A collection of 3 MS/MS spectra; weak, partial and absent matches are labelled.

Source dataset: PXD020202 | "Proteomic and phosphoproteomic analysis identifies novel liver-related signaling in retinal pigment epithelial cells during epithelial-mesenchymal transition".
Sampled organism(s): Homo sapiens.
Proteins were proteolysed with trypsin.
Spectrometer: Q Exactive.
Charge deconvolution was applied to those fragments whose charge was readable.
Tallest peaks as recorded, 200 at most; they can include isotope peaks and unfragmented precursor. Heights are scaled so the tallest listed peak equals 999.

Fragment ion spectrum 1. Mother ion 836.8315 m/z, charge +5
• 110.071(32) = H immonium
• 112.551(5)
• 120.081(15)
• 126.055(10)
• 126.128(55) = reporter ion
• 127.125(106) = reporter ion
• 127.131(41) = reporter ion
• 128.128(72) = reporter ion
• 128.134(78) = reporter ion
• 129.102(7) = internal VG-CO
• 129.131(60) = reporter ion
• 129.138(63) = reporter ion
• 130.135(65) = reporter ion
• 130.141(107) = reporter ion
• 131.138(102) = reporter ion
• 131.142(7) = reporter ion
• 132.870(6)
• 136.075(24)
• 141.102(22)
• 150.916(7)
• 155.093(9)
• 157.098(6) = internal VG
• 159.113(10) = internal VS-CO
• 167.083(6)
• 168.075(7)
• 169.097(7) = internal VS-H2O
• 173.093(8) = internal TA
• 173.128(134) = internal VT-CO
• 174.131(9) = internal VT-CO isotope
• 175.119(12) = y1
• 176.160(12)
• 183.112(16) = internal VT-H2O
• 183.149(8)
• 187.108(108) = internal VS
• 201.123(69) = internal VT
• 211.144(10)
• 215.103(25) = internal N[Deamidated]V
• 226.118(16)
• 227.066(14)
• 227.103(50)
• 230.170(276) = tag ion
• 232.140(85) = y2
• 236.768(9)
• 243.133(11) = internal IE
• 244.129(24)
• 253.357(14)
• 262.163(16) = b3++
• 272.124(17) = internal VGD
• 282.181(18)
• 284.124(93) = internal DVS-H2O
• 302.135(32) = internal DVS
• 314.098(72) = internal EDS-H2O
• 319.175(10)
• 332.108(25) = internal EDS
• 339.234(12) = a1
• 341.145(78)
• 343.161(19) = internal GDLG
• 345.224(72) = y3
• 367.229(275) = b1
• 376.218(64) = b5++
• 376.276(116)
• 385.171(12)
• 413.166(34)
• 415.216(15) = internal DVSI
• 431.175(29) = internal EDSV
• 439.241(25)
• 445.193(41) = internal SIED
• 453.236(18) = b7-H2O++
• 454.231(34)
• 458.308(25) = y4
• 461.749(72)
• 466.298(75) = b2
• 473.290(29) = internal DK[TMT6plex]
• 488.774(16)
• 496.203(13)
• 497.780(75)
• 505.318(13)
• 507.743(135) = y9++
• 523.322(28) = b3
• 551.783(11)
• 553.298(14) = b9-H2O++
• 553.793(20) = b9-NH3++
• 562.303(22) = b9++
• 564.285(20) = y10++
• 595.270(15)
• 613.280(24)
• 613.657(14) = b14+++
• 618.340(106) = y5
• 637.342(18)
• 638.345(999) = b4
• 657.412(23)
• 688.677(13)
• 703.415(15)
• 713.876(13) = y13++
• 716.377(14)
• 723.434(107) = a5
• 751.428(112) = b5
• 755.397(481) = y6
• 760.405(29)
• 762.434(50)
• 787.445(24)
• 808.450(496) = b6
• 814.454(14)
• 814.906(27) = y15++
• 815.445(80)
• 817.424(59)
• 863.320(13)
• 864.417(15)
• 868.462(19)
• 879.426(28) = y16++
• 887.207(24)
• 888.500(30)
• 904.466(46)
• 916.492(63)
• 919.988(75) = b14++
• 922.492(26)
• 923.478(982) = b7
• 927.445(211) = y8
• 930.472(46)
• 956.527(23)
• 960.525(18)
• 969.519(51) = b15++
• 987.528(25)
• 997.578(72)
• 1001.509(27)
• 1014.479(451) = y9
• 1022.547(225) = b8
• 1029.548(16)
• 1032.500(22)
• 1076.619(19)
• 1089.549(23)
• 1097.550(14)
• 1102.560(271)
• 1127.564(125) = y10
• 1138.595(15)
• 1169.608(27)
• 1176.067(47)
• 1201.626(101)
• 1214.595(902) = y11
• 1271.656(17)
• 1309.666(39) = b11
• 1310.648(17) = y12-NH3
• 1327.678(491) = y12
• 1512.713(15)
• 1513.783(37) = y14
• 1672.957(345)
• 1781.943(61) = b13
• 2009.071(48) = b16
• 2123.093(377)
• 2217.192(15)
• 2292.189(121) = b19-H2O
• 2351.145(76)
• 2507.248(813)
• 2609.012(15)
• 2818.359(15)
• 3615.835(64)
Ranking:
  [TMT6plex]-HVGDLGN[Deamidated]VTADK[TMT6plex]DGVADVSIEDSVISLSGDHC[Carbamidomethyl]IIGR | 90%
Share of listed intensity explained: 70%
Order taken from the database: A10-D11, K12-D13, D17-I20, G29-D30

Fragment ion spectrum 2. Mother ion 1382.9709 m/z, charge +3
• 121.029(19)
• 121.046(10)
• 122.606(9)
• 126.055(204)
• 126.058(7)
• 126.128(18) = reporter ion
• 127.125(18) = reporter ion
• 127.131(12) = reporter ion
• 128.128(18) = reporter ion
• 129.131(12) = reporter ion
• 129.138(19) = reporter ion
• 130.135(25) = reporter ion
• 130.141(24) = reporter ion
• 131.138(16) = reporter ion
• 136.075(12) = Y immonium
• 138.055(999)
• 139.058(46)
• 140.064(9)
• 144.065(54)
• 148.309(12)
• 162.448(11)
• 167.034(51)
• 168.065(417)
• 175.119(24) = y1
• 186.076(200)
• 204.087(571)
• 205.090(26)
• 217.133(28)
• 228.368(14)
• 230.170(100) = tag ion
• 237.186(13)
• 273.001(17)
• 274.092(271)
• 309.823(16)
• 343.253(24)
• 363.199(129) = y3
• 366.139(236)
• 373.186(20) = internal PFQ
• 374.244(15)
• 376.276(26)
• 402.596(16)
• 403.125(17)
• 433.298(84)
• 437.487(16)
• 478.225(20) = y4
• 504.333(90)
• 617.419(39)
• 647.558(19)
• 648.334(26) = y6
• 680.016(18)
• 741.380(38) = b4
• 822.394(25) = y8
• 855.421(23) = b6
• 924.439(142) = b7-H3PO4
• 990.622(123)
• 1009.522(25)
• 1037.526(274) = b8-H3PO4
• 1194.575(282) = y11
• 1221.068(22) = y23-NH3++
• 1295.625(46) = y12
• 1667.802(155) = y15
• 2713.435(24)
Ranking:
  [TMT6plex]-GQYYGGS[Phospho]LPNVNQIGSGTM[Oxidation]DLPFQTPFQSSGLDTSR isolated at M+2 | 65%
  [TMT6plex]-GQYYGGS[Phospho]LPNVN[Deamidated]QIGSGTM[Oxidation]DLPFQTPFQSSGLDTSR isolated at M+1 | 5%
  [TMT6plex]-GQYYGGS[Phospho]LPN[Deamidated]VNQIGSGTM[Oxidation]DLPFQTPFQSSGLDTSR isolated at M+1 | 5%
  [TMT6plex]-GQYYGGSLPNVNQIGS[Phospho]GTM[Oxidation]DLPFQTPFQSSGLDTSR isolated at M+2 | 5%

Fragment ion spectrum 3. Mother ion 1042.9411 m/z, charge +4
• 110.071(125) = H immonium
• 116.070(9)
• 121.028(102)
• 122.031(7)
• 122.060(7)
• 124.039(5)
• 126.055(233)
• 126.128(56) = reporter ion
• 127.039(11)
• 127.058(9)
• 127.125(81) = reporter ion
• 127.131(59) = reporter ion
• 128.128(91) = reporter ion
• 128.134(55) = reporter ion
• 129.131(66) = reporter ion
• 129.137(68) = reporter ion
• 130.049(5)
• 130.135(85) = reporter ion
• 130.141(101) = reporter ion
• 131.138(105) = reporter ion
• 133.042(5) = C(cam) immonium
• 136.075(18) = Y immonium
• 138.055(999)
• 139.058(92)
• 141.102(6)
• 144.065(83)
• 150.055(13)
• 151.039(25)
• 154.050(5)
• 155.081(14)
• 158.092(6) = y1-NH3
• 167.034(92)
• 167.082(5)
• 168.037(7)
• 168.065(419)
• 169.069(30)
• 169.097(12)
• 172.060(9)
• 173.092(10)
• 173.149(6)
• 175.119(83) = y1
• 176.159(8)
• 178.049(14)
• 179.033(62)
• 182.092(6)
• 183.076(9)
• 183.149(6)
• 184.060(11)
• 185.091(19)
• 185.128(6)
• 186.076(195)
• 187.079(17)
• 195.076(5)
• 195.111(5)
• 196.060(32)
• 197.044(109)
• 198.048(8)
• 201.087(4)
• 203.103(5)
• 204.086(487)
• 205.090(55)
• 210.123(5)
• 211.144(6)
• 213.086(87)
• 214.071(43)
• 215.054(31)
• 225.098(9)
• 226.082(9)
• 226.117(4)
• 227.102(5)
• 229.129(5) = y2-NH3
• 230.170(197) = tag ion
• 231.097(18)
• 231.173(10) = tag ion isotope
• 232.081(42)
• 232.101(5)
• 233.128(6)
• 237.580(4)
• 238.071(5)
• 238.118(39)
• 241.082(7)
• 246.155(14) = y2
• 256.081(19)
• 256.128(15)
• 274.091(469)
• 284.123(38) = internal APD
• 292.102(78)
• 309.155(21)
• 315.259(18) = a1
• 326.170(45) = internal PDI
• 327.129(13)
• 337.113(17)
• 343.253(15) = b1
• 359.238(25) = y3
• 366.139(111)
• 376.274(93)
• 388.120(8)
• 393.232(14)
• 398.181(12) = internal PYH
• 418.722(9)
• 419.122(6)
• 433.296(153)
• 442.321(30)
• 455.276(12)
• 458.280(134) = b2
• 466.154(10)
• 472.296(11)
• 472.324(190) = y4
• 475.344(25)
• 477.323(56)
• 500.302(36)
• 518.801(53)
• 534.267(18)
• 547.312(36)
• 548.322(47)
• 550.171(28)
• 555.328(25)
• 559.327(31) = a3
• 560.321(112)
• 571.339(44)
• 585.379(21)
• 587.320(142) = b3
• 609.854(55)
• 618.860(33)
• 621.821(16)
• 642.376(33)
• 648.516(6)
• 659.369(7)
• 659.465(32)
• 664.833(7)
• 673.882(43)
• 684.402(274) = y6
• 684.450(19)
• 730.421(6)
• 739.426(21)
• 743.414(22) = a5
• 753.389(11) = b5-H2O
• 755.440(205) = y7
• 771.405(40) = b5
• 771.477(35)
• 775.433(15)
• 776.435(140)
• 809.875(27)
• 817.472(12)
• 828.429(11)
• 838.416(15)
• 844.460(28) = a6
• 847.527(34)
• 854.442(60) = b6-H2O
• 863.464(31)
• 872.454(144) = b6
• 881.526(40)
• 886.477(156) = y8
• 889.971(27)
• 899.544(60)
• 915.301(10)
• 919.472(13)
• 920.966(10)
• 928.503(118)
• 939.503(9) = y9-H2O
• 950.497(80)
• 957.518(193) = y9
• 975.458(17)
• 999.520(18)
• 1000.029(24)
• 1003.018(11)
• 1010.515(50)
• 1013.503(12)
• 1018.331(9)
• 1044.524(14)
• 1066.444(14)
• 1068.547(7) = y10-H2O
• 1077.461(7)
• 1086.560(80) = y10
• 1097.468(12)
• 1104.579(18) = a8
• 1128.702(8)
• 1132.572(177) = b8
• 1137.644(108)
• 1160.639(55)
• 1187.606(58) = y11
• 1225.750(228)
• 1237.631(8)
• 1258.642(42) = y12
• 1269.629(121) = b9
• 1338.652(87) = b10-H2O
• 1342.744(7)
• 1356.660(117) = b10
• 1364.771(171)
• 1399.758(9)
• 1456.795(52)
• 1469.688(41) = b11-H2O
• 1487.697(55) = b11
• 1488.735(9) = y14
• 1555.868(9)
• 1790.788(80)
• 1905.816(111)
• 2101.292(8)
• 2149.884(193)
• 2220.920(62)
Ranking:
  [TMT6plex]-IDEPSTPYHSMM[Oxidation]GDDEDAC[Carbamidomethyl]S[Phospho]DTEATEAMAPDILAR isolated at M+2 | 60%
  [TMT6plex]-IDEPSTPYHSMM[Oxidation]GDDEDAC[Carbamidomethyl]SDT[Phospho]EATEAMAPDILAR isolated at M+2 | 30%